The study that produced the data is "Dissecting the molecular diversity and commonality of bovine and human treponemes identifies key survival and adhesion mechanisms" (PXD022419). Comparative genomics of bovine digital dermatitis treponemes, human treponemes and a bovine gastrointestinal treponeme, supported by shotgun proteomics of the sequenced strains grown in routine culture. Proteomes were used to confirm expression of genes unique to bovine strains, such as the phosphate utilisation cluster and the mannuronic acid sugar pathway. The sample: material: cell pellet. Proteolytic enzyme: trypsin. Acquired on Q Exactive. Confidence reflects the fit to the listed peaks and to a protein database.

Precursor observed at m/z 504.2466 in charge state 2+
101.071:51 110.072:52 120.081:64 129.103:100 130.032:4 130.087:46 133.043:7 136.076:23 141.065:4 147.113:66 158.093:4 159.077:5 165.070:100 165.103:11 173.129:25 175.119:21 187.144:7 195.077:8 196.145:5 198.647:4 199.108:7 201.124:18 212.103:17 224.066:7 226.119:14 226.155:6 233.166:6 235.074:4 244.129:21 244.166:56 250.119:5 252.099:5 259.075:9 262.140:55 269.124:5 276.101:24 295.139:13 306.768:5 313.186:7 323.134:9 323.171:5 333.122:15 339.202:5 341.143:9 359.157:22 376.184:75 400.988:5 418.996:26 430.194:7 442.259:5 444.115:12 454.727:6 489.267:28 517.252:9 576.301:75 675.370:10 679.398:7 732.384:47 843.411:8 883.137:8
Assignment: M(+15.99)QGVSINDK [very high]
Molecular formula: C40H70N12O16S
Theoretical neutral mass: 1006.4753 Da
Intensity explained: 53%
Order taken from the database: M1-Q2
Matched peaks:
101.071 Q immonium
129.103 y(1)-H2O
130.087 y(1)-NH3
147.113 y(1)
212.103 b(2)-CH4SO
244.129 y(2)-H2O
259.075 b(2)-NH3
262.140 y(2)
269.124 b(3)-CH4SO
276.101 b(2)
333.122 b(3)
359.157 y(3)-NH3
376.184 y(3)
430.194 int SIND
489.267 y(4)
576.301 y(5)
675.370 y(6)
732.384 y(7)
843.411 y(8)-NH3